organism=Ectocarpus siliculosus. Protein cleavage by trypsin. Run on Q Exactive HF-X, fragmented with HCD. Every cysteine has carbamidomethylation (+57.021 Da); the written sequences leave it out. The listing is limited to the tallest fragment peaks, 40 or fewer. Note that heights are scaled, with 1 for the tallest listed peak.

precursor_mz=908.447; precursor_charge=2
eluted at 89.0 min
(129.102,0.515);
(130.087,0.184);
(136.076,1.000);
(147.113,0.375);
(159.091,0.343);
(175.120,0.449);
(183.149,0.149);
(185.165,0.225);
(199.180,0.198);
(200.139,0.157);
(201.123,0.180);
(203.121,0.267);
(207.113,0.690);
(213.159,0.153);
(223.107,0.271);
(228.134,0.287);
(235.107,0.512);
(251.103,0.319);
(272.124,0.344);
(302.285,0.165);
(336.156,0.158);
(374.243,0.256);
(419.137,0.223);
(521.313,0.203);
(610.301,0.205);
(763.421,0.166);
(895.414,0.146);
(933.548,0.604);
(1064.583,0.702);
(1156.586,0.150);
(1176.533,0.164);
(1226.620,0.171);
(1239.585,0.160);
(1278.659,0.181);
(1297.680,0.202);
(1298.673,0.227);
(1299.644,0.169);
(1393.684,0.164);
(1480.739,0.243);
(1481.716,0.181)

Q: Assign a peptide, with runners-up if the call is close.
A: AYTSDDVMGLELFGAVK
Confidence in the match: firm, 99%

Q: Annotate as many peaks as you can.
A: 129.102 -> y1-H2O, 130.087 -> y1-NH3, 136.076 -> immonium Y, 147.113 -> y1, 207.113 -> a2, 228.134 -> int GAV, 235.107 -> b2, 336.156 -> b3, 374.243 -> y4, 521.313 -> y5, 763.421 -> y7, 933.548 -> y9, 1064.583 -> y10, 1278.659 -> y12, 1393.684 -> y13, 1480.739 -> y14

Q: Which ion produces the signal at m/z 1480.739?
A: The signal at m/z 1480.739 corresponds to y14, namely the last 14 residues (SDDVMGLELFGAVK), charge 1+.

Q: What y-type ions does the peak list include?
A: y1, y4, y5, y7, y9, y10, y12, y13 and y14.

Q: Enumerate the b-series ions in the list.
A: b2 and b3.